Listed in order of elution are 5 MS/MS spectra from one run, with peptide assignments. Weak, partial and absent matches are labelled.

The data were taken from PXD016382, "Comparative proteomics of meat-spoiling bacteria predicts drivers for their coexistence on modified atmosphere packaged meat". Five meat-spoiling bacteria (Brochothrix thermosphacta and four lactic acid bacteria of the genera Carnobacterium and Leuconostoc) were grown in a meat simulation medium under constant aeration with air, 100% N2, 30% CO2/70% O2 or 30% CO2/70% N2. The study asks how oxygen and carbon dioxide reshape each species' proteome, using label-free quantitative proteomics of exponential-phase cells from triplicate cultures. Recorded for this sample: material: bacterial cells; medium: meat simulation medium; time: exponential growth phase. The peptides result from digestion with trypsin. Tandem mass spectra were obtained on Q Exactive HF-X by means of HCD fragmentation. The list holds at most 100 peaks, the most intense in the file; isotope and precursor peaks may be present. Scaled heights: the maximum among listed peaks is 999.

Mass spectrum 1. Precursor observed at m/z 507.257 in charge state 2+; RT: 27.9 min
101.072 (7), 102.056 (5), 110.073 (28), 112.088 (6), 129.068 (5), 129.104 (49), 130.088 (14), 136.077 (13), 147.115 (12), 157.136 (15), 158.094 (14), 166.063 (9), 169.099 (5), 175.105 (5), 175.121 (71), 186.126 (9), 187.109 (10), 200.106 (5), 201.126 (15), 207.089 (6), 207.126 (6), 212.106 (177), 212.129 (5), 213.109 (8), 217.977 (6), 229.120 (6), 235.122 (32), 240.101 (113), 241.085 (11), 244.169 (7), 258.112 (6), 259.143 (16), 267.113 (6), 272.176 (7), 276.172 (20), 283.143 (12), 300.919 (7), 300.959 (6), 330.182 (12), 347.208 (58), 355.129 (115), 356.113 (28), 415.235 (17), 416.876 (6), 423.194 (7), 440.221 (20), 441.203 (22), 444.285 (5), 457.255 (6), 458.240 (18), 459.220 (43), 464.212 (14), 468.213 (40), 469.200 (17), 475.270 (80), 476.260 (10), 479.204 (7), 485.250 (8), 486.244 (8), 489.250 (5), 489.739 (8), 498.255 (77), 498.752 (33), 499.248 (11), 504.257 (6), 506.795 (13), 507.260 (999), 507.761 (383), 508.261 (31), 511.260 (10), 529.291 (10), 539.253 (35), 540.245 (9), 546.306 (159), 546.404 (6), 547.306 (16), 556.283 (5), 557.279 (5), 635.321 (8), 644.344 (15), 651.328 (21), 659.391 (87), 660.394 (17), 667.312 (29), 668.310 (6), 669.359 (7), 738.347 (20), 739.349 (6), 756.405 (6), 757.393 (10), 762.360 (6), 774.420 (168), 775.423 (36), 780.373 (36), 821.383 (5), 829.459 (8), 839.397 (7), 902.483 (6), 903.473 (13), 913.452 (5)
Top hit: unidentified
Neutral mass: 1012.499 Da

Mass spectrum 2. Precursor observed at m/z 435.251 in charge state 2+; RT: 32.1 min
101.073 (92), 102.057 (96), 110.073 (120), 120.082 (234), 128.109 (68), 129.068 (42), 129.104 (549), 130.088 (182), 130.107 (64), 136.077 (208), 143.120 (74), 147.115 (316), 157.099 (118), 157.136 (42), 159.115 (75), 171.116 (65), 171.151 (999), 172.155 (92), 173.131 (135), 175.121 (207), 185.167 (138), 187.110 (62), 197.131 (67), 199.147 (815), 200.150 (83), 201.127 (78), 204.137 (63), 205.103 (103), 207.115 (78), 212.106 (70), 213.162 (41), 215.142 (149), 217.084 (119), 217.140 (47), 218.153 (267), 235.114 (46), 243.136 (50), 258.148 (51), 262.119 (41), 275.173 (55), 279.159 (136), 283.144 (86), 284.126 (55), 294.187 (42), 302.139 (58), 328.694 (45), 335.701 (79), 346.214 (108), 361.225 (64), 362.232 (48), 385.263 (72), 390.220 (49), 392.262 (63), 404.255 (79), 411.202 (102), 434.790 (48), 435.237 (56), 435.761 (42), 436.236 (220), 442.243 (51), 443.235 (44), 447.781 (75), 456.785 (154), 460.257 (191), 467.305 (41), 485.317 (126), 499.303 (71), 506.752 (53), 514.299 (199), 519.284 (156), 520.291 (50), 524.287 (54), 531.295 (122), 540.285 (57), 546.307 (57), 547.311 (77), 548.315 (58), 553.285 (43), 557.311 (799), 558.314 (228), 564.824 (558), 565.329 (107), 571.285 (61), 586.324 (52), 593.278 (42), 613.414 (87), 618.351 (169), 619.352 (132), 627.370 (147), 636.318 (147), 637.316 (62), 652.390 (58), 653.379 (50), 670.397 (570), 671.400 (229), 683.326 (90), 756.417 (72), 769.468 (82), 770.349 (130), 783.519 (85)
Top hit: not identified
Neutral mass: 868.487 Da

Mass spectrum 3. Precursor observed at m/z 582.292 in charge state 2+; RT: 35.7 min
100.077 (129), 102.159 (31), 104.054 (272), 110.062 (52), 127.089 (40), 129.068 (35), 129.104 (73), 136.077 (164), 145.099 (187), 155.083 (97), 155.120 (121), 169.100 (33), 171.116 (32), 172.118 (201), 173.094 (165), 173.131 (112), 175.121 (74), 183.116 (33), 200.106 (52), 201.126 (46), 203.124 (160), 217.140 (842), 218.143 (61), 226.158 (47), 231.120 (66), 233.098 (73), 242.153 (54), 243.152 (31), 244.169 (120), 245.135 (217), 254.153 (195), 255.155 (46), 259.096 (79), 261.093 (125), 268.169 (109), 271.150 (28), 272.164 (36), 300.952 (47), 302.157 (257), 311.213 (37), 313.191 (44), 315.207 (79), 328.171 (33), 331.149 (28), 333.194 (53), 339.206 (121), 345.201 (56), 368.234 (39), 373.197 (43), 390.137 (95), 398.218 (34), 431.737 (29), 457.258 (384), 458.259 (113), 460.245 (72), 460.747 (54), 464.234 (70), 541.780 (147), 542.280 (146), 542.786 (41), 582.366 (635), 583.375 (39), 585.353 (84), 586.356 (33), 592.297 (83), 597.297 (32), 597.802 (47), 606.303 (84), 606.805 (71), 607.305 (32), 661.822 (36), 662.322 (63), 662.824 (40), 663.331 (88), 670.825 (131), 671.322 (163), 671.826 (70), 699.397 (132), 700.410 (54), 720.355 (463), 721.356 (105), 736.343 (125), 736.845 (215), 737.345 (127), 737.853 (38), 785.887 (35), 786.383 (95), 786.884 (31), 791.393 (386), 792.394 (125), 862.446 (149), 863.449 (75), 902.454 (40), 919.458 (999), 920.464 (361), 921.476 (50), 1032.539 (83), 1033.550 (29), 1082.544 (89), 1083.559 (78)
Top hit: no confident match
Neutral mass: 1162.569 Da

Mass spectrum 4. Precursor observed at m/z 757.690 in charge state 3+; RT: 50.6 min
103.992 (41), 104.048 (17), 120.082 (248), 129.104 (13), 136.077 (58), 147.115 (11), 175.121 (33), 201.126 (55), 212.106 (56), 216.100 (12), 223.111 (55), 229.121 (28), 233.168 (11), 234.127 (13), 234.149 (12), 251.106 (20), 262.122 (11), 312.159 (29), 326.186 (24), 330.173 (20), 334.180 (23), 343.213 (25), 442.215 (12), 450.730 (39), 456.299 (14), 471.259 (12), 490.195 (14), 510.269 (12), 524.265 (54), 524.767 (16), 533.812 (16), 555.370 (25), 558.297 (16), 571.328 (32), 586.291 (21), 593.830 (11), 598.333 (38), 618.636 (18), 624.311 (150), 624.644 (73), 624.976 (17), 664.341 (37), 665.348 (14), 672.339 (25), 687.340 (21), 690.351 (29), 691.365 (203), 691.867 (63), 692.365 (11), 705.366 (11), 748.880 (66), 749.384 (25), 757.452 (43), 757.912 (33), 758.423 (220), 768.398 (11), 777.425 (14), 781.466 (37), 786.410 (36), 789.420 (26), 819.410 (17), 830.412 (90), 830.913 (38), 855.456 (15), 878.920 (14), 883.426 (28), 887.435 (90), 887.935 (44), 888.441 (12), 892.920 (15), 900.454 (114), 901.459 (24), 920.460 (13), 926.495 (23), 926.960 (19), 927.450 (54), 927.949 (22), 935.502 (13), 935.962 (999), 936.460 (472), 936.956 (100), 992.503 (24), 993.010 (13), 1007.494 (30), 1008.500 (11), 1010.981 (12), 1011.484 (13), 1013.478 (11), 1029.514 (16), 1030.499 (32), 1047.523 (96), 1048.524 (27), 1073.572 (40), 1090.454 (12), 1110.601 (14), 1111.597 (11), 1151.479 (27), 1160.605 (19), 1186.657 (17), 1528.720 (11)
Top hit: SYYIGDHEDAISMVNNLDSK
Certainty: 90%
Explained intensity: 7%
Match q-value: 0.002
Neutral mass: 2270.048 Da
Residues the ladder does not order: S1-Y2, Y3-A10, N15-D18
Annotation:
ion	m/z
y1-18	129.104
Y immonium	136.077
y1	147.115
a2	223.111
y2	234.149
b2	251.106
y5-18	558.297
y6-18	672.339
y6	690.351
y7	789.420
y8	920.460
y9	1007.494
y9 M+1	1008.500
y18^2	1010.981
y18^2 M+1	1011.484
b10	1151.479
Another precursor seems to contribute: DLNKDTVNFIPNYDGEEREPEVLPAR [z=4] - y1 175.121, b2 229.121, y3 343.213, y4 456.299, b4 471.259, y5 555.370, b5 586.291, b6 687.340, y7 781.466, b7 786.410, b8 900.454, b9 1047.523, b10 1160.605

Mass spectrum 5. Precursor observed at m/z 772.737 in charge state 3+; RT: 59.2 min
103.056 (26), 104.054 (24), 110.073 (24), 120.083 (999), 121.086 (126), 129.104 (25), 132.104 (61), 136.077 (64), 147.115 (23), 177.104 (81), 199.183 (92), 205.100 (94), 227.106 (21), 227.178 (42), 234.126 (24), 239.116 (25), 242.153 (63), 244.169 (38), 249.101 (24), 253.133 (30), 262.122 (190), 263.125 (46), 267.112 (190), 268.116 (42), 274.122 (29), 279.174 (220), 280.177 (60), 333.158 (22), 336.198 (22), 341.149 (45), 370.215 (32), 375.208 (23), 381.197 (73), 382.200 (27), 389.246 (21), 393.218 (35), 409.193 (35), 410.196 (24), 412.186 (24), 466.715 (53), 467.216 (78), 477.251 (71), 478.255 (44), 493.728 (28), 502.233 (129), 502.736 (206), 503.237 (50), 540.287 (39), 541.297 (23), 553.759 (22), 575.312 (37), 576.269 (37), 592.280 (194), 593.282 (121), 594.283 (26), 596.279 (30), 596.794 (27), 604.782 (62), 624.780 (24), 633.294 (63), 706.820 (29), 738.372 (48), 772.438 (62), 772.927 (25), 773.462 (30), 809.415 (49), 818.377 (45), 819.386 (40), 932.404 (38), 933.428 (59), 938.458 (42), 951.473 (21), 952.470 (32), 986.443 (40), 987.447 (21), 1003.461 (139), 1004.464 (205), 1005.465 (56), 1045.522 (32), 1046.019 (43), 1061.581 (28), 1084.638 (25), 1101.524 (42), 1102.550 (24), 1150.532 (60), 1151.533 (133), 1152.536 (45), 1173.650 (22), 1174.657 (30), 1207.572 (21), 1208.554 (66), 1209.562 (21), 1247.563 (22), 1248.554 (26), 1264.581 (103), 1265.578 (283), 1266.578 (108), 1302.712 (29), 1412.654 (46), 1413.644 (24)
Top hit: ILSISDKVDLMYEAYGELEK
Certainty: 90%
Explained intensity: 9%
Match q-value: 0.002
Neutral mass: 2315.189 Da
Residues the ladder does not order: S3-L10, G16-E17, L18-E19
Annotation:
ion	m/z
M immonium	104.054
y1-18	129.104
Y immonium	136.077
y1	147.115
a2	199.183
b2	227.178
y3	389.246
y5	575.312
y6	738.372
y7	809.415
y8	938.458
y18^2	1045.522
y18^2 M+1	1046.019
b10	1084.638
y9	1101.524
Another precursor seems to contribute: HEPIDPENAFGGFI [z=2] - y1 132.104, b2 267.112, y2 279.174, y3 336.198, y4 393.218, b4 477.251, y5 540.287, b5 592.280, b7 818.377, y9 951.473, b9 1003.461, b10 1150.532, b12 1264.581